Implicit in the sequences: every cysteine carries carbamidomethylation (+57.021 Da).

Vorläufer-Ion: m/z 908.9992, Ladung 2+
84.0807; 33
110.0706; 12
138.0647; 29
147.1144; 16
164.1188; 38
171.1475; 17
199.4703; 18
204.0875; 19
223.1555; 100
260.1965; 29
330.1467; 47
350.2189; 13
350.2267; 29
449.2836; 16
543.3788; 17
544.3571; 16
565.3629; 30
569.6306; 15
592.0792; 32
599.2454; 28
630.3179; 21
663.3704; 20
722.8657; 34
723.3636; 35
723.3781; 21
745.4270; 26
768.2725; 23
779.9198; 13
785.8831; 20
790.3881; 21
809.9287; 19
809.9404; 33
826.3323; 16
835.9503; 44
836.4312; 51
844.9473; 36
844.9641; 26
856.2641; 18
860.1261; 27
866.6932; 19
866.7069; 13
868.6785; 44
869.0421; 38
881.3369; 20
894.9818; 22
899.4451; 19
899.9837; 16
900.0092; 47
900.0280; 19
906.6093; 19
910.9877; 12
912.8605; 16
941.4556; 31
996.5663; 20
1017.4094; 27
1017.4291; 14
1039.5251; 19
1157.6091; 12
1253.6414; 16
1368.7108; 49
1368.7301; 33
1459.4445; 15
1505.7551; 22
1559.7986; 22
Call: VVLHPNYSQVDIGLIK plus a sodium ion in place of a proton (+21.982 Da), site not determined
ID confidence: 90%
From protein: Haptoglobin (HP, P00738)
Taxon: Homo sapiens
Identified fragments: K-NH3 immonium at 84.08, H immonium at 110.07, y1 at 147.11, a2 at 171.15, y2 at 260.20, VLH internal at 350.22, b4 at 449.28, y5 at 543.38, y6-NH3 at 663.37, b13 2+ at 722.87, b13 2+ iso1 at 723.36, y14 2+ at 809.93, b15 2+ at 835.95, p-H2O 2+ at 899.98, y10 at 1157.61, y11-H2O at 1253.64, y12 at 1368.71, y13 at 1505.76

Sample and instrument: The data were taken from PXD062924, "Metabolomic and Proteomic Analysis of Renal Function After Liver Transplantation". The sample was prepared from Homo sapiens. Experimental condition: run type: pooled QC; method: iterative MS/MS, 4 µl injection, HSA/immunoglobulin depleted. The protease used was trypsin. Fragmentation by CID.